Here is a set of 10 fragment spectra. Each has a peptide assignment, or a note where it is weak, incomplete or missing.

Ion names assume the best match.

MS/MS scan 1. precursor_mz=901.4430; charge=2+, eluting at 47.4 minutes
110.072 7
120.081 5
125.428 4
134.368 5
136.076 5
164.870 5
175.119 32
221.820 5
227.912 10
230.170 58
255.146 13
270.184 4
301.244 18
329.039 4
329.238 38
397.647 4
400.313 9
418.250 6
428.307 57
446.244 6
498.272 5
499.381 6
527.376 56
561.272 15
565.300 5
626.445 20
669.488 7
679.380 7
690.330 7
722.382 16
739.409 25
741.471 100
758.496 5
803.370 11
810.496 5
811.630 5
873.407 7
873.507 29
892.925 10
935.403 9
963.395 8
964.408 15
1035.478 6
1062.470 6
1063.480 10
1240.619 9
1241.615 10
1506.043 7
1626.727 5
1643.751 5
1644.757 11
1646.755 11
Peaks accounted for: 175.119: y1, 739.409: y6, 1240.619: y10, 446.244: b2, 561.272: b3, 803.370: b5, 963.395: b6, 1062.470: b7, 722.382: y6-NH3, 418.250: a2, 935.403: a6, 230.170: tag ion, 1063.480: b7 M+1, 1241.615: y10 M+1
Best hit: [TMT6plex]-SEDQNC[Carbamidomethyl]VPPLQER as its M+1 isotope
Confidence: 99%
Mods: a TMT 6/10/11-plex tag on the N-terminus and carbamidomethylation on C6
Measured neutral mass: 1800.871 Da (M+1 peak)

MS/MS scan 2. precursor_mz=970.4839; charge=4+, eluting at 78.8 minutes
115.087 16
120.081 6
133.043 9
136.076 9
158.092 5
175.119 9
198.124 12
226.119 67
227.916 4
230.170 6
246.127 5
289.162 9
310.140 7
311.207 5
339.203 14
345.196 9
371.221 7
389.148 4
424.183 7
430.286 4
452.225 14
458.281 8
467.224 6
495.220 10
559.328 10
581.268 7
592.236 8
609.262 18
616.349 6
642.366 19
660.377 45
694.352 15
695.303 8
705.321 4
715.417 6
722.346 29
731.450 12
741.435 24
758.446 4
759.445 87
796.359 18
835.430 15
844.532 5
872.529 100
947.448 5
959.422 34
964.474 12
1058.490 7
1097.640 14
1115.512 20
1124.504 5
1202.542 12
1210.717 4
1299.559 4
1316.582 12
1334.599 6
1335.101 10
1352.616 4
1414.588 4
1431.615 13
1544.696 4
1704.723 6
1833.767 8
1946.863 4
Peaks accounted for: 175.119: y1, 289.162: y3, 452.225: y4, 581.268: y5, 796.359: y7, 959.422: y8, 1058.490: y9, 1115.512: y10, 1202.542: y11, 1316.582: y12, 1431.615: y13, 1544.696: y14, 1704.723: y15, 1833.767: y16, 1946.863: y17, 1334.599: y24 2+, 345.196: b1, 458.281: b2, 559.328: b3, 660.377: b4, 759.445: b5, 872.529: b6, 1097.640: b8, 1210.717: b9, 158.092: y1-NH3, 1299.559: y12-NH3, 1414.588: y13-NH3, 642.366: b4-H2O, 741.435: b5-H2O, 430.286: a2, 731.450: a5, 844.532: a6, 198.124: int. PQ-CO, 226.119: int. PQ, 310.140: int. PPD, 339.203: int. IPQ, 389.148: int. C[Carbamidomethyl]ID, 424.183: int. PPDN, 495.220: int. PPDNA, 609.262: int. PPDNAN, 133.043: imm. C(cam), 136.076: imm. Y, 230.170: tag ion, 1335.101: y24 2+ M+1
Best hit: [TMT6plex]-DITTVIPQIPPDNANIIEC[Carbamidomethyl]IDNSGVYTNEYGGR as its M+1 isotope
Confidence: 98%
Mods: a TMT 6/10/11-plex tag on the N-terminus and carbamidomethylation on C19
Measured neutral mass: 3877.906 Da (M+1 peak)

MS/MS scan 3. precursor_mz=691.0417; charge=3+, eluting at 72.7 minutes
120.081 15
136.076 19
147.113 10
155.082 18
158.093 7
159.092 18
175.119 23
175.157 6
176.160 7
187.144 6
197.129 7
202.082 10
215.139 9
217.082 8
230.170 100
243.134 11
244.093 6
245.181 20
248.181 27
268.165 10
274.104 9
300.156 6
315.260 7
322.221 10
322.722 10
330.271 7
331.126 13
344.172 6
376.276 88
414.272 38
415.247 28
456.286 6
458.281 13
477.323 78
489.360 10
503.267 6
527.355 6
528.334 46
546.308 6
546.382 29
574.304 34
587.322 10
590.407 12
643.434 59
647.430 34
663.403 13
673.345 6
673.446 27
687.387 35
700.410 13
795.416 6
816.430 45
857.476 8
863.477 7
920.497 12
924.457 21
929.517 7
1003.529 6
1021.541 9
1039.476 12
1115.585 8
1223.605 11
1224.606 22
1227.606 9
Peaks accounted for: 376.276: y1, 489.360: y2, 245.181: y2 2+, 546.382: y3, 643.434: y4, 322.221: y4 2+, 217.082: b2, 274.104: b3, 230.170: tag ion
Best hit: SEGALELADVSNELPGLK[TMT6plex]
Confidence: 80%
Close rivals: something unlisted, probability 20%
Measured neutral mass: 2070.103 Da

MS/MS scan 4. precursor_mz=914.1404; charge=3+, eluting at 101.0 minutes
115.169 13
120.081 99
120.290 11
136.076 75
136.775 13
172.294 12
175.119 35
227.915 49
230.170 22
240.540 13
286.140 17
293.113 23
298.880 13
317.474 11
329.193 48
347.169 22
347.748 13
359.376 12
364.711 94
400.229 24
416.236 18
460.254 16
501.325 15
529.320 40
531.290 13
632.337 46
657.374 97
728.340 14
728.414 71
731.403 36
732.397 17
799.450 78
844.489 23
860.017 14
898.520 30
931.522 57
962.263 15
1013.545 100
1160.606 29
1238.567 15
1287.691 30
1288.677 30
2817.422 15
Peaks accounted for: 175.119: y1, 347.169: y3, 460.254: y4, 531.290: y5, 632.337: y6, 731.403: y7, 844.489: y8, 931.522: y9, 1287.691: y12, 416.236: b2, 529.320: b3, 657.374: b4, 728.414: b5, 799.450: b6, 898.520: b7, 1013.545: b8, 1160.606: b9, 501.325: a3, 286.140: int. AVD, 293.113: int. YE, 120.081: imm. F, 136.076: imm. Y, 230.170: tag ion
Best hit: [TMT6plex]-DALQAAVDFYEENLSLVTALGDR as its M+1 isotope
Confidence: 99%
Mods: a TMT 6/10/11-plex tag on the N-terminus
Measured neutral mass: 2739.399 Da (M+1 peak)

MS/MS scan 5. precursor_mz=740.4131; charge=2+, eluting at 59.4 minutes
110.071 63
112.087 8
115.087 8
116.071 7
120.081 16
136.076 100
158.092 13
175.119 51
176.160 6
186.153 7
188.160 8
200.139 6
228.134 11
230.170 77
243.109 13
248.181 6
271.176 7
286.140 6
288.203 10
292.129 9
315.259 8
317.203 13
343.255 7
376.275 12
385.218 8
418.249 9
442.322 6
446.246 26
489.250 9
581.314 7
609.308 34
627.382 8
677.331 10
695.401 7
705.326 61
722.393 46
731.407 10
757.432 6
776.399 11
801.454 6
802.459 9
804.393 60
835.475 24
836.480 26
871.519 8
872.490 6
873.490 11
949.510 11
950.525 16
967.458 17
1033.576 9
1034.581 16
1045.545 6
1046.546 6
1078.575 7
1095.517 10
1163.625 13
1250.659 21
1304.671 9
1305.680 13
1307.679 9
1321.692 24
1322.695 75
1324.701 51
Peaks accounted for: 175.119: y1, 288.203: y2, 757.432: y6, 1033.576: y8, 317.203: b1, 446.246: b2, 609.308: b3, 722.393: b4, 835.475: b5, 158.092: y1-NH3, 271.176: y2-NH3, 385.218: y3-NH3, 418.249: a2, 581.314: a3, 112.087: imm. R-NH3, 136.076: imm. Y, 230.170: tag ion, 836.480: b5 M+1, 1034.581: y8 M+1
Best hit: [TMT6plex]-SEYLLNQNLR as its M+1 isotope
Confidence: 99%
Mods: a TMT 6/10/11-plex tag on the N-terminus
Measured neutral mass: 1478.812 Da (M+1 peak)

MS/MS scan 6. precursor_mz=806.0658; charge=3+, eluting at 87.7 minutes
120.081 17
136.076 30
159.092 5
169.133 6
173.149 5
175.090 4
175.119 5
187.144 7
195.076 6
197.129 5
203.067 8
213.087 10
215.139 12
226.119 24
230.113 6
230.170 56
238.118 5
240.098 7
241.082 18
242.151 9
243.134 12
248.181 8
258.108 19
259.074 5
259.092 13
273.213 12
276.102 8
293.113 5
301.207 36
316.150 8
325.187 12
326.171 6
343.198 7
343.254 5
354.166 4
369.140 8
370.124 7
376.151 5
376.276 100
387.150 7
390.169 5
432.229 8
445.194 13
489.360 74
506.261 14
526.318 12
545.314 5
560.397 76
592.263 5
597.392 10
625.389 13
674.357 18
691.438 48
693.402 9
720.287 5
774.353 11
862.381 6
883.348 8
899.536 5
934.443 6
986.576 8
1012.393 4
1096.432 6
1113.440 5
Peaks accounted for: 376.276: y1, 489.360: y2, 560.397: y3, 691.438: y4, 203.067: b2, 316.150: b3, 445.194: b4, 720.287: b6, 883.348: b7, 1012.393: b8, 1113.440: b9, 187.144: int. TL-CO, 197.129: int. TL-H2O, 215.139: int. TL, 230.113: int. QE-CO, 240.098: int. QE-H2O, 241.082: int. EE-H2O, 242.151: int. LQ, 243.134: int. LE, 258.108: int. QE, 259.092: int. EE, 276.102: int. M[Oxidation]Q, 293.113: int. YE, 325.187: int. TLQ-H2O, 343.198: int. TLQ, 369.140: int. QEE-H2O, 387.150: int. QEE, 390.169: int. LEM[Oxidation], 136.076: imm. Y, 230.170: tag ion
Best hit: SDLEM[Oxidation]QYETLQEELMALK[TMT6plex]
Confidence: 99%
Mods: oxidation on M5 and a TMT 6/10/11-plex tag on K18
Measured neutral mass: 2415.176 Da

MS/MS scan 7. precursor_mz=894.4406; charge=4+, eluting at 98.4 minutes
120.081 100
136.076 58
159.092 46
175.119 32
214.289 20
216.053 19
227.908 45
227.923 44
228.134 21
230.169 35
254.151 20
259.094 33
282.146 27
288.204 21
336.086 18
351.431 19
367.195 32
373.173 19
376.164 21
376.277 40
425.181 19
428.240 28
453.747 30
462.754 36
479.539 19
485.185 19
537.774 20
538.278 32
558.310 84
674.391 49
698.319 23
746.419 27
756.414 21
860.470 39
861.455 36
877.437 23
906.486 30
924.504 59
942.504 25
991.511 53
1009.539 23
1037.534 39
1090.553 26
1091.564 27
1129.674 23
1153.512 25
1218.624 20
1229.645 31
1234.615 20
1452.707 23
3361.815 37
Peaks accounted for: 175.119: y1, 746.419: y7, 1090.553: y11, 1452.707: y14, 674.391: b4, 860.470: b5, 991.511: b6, 228.134: int. AVG, 136.076: imm. Y, 159.092: imm. W, 230.169: tag ion, 1091.564: y11 M+1
Best hit: [TMT6plex]-LETTWMTAVGLSEMAAEAAYQTGADQASITAR as its M+1 isotope
Confidence: 90%
Mods: a TMT 6/10/11-plex tag on the N-terminus
Measured neutral mass: 3573.733 Da (M+1 peak)

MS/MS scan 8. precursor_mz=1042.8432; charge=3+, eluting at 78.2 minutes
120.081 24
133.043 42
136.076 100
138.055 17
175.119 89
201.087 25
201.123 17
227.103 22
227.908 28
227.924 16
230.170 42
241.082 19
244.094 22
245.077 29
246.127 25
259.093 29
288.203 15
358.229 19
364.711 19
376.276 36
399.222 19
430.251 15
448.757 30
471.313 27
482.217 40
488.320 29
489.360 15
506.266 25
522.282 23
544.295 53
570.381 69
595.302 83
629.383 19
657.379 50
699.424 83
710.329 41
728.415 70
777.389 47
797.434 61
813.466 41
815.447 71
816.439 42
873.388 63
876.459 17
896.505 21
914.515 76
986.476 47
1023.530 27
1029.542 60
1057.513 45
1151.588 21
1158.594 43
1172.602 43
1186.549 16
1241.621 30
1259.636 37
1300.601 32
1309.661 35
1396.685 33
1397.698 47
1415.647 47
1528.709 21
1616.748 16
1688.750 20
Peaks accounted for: 175.119: y1, 288.203: y2, 488.320: y4, 777.389: y6, 876.459: y7, 1023.530: y8, 1151.588: y9, 1309.661: y11, 1396.685: y12, 430.251: b2, 544.295: b3, 657.379: b4, 728.415: b5, 815.447: b6, 914.515: b7, 1172.602: b9, 1616.748: b13, 797.434: b6-H2O, 896.505: b7-H2O, 629.383: a4, 120.081: imm. F, 133.043: imm. C(cam), 230.170: tag ion, 1397.698: y12 M+1
Best hit: [TMT6plex]-AENIASVEEAEEDLSGTQFVC[Carbamidomethyl]ETVIR as its M+1 isotope
Confidence: 99%
Mods: a TMT 6/10/11-plex tag on the N-terminus and carbamidomethylation on C21
Measured neutral mass: 3125.508 Da (M+1 peak)

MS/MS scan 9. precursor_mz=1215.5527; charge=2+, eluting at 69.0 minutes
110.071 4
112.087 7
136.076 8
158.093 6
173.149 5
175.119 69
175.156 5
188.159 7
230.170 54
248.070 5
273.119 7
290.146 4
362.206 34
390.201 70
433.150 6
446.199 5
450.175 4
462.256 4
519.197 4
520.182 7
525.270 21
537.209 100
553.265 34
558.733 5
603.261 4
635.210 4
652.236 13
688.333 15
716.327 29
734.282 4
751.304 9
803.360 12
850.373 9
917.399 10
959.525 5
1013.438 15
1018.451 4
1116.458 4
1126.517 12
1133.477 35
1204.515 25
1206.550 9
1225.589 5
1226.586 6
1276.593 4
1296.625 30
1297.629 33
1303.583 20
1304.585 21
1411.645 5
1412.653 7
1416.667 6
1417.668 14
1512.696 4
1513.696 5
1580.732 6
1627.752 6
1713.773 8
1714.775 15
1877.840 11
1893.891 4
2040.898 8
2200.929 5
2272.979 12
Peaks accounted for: 175.119: y1, 290.146: y2, 450.175: y3, 537.209: y4, 652.236: y5, 751.304: y6, 850.373: y7, 1013.438: y8, 1126.517: y9, 1225.589: y10, 1296.625: y11, 1411.645: y12, 1512.696: y13, 1713.773: y15, 390.201: b1, 553.265: b2, 716.327: b3, 803.360: b4, 917.399: b5, 1018.451: b6, 1133.477: b7, 1204.515: b8, 1303.583: b9, 1416.667: b10, 158.093: y1-NH3, 273.119: y2-NH3, 433.150: y3-NH3, 519.197: y4-H2O, 520.182: y4-NH3, 635.210: y5-NH3, 734.282: y6-NH3, 1116.458: b7-NH3, 362.206: a1, 525.270: a2, 688.333: a3, 248.070: int. SC[Carbamidomethyl], 112.087: imm. R-NH3, 136.076: imm. Y, 230.170: tag ion, 1226.586: y10 M+1, 1297.629: y11 M+1, 1304.585: b9 M+1, 1412.653: y12 M+1, 1417.668: b10 M+1, 1513.696: y13 M+1, 1714.775: y15 M+1
Best hit: [TMT6plex]-C[Carbamidomethyl]YYSNTDAVIYVVDSC[Carbamidomethyl]DR as its M+1 isotope
Confidence: 99%
Mods: a TMT 6/10/11-plex tag on the N-terminus, carbamidomethylation on C1 and carbamidomethylation on C16
Measured neutral mass: 2429.091 Da (M+1 peak)

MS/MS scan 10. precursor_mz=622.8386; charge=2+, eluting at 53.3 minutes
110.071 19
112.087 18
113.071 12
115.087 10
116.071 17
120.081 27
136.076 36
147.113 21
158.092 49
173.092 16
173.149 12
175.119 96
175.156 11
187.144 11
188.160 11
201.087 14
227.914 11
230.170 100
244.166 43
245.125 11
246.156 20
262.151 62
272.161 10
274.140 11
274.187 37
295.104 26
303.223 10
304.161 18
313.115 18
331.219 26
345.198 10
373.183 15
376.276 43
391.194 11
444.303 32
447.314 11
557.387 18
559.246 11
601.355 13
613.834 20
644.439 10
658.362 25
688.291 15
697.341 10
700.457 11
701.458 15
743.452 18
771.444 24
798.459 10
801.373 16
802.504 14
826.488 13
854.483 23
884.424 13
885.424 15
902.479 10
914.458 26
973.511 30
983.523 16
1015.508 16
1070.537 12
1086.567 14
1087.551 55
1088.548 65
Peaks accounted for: 175.119: y1, 262.151: y2, 391.194: y3, 559.246: y5, 688.291: y6, 801.373: y7, 914.458: y8, 331.219: b1, 444.303: b2, 557.387: b3, 743.452: b5, 854.483: b6, 983.523: b7, 158.092: y1-NH3, 245.125: y2-NH3, 373.183: y3-H2O, 303.223: a1, 826.488: a6, 613.834: p-H2O 2+, 112.087: imm. R-NH3, 230.170: tag ion
Best hit: [TMT6plex]-TLLEGE[Dehydrated]ESR
Confidence: 85%
Close rivals: something unlisted, probability 15%
Mods: a TMT 6/10/11-plex tag on the N-terminus and dehydration on E6
Measured neutral mass: 1243.663 Da

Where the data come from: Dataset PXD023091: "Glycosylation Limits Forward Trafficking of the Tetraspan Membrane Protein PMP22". The sample is from Homo sapiens. Recorded for this sample: strain: HEK293; material: cell lysate; treatment: anti-myc co-immunoprecipitation (PMP22 bait); extract: anti-myc immunoprecipitate; method: TMT 6-plex, MudPIT LC-MS/MS. The proteins underwent trypsin digestion. MS2 fragmentation method: HCD.